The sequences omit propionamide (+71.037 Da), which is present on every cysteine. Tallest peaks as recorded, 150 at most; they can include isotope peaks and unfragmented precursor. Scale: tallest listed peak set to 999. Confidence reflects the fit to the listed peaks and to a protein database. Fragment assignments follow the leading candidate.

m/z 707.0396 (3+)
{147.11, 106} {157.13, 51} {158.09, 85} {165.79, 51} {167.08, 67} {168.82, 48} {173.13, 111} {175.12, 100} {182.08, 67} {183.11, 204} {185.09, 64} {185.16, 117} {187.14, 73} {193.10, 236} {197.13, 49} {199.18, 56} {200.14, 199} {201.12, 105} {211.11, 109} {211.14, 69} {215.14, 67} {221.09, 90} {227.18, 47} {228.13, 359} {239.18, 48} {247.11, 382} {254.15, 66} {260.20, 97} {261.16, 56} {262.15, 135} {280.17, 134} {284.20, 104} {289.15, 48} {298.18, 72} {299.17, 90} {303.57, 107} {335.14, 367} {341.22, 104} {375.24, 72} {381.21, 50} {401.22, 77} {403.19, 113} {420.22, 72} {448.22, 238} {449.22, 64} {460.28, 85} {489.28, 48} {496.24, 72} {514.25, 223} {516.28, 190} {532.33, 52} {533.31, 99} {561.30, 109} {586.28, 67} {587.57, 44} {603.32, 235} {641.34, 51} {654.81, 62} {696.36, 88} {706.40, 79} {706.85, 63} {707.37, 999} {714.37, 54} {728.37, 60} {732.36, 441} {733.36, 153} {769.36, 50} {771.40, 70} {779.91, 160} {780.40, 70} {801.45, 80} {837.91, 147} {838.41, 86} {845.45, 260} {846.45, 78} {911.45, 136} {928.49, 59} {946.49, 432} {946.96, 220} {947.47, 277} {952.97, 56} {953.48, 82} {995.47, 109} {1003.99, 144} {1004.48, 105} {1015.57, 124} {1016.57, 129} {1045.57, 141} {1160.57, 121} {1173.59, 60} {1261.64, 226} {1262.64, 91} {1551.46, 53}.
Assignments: 158.09: y1-NH3; 175.12: y1; 193.10: a2; 221.09: b2; 262.15: y2; 280.17: internal LPS-H2O; 298.18: internal LPS; 335.14: b3; 341.22: internal NLL; 375.24: y3; 420.22: a4; 448.22: b4; 449.22: b4 isotope; 489.28: y4; 514.25: internal PSITD; 533.31: a5; 561.30: b5; 603.32: y5; 641.34: b6-NH3; 714.37: y6-H2O; 728.37: b7-NH3; 732.36: y6; 733.36: y6 isotope; 771.40: y14-NH3 2+; 779.91: y14 2+; 845.45: y7; 846.45: y7 isotope; 928.49: y8-H2O; 946.49: y8; 1045.57: y9; 1160.57: y10; 1261.64: y11; 1262.64: y11 isotope
Peptide call: GYNLLPSITDVTLENNLSR
Confidence: 99%
Mods: none
Formula: C92H151N25O32
Calculated mass: 2118.0957 Da
Bond coverage: 15 of 18
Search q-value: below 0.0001
Protein match: Huntingtin (HTT, E1B8E7)
Residues: 977-995
Neutral mass: 2118.097 Da

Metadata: The analysed material came from Bos taurus. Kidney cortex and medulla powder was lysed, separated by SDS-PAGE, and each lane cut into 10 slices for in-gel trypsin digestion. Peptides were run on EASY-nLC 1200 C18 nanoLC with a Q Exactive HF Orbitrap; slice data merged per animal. Recorded for this sample: strain: German Holstein; material: kidney cortex and medulla; medium: total mixed ration, 15% crude protein. The peptides result from digestion with trypsin. Instrument used: Q Exactive HF.